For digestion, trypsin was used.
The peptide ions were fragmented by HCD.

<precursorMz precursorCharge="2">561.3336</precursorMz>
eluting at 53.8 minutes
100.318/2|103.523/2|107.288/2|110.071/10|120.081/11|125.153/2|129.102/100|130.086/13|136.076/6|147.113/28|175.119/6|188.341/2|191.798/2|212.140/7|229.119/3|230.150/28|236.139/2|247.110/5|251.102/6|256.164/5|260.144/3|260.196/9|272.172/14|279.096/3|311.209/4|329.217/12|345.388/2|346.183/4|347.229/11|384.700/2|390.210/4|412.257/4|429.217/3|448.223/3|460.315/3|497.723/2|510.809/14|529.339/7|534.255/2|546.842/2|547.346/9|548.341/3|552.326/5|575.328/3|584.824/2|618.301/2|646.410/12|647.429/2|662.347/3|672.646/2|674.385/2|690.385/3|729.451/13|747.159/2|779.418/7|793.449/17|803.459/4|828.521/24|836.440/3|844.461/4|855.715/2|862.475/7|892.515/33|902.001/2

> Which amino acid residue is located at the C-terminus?
K (lysine).

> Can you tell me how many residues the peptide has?
Residues: 10.

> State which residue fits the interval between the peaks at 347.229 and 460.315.
Peak-to-peak difference 113.086; matches leucine or isoleucine (L/I), residue mass 113.084.

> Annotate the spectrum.
ion	m/z
y1	147.113
y2	260.196
y3	347.229
y4	460.315
y5	547.346
y6	646.410
y7	793.449
y8	892.515
y9++	510.809
b2	230.150
b3	329.217
b5	575.328
b6	662.347
b8	862.475
y1-H2O	129.102
y1-NH3	130.086
y5-H2O	529.339
y7-CH4SO	729.451
y8-CH4SO	828.521
b2-H2O	212.140
b3-H2O	311.209
b4-CH4SO	412.257
b8-H2O	844.461
precursor-H2O++	552.326
int. VM(ox)	247.110

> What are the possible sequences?
1. TKVM(ox)VSISLK (confidence 0.99)

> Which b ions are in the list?
b2, b3, b5, b6 and b8.

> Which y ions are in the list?
y1, y2, y3, y4, y5, y6, y7, y8 and y9.